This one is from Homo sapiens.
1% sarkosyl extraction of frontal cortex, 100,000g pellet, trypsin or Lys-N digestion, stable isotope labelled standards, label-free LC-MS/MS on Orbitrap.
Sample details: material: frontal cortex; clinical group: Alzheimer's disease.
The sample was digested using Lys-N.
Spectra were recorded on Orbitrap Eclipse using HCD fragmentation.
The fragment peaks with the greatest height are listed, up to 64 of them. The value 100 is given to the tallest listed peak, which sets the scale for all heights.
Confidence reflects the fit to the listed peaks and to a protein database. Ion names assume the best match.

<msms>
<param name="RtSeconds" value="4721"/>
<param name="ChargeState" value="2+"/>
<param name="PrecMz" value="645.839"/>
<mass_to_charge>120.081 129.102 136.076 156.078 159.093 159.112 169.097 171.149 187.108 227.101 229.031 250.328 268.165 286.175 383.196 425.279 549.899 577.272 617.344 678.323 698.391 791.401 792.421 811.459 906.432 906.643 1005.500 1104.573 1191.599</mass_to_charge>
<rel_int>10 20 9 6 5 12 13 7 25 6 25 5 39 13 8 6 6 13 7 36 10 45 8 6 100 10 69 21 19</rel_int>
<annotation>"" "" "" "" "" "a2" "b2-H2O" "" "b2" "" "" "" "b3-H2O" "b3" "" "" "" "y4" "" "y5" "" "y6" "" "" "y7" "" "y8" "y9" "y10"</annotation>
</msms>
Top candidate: VSVVDLTC[+57.0215]RLE (prob. 99%)
Mods: carbamidomethylation on C8 | Molecular formula: C54H95N15O19S | Monoisotopic mass: 1289.6649 Da | Explained intensity: 73% | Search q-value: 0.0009 | From protein: Glyceraldehyde-3-phosphate dehydrogenase (GAPDH, P04406) | Protein's organism: Homo sapiens | Observed mass: 1289.663 Da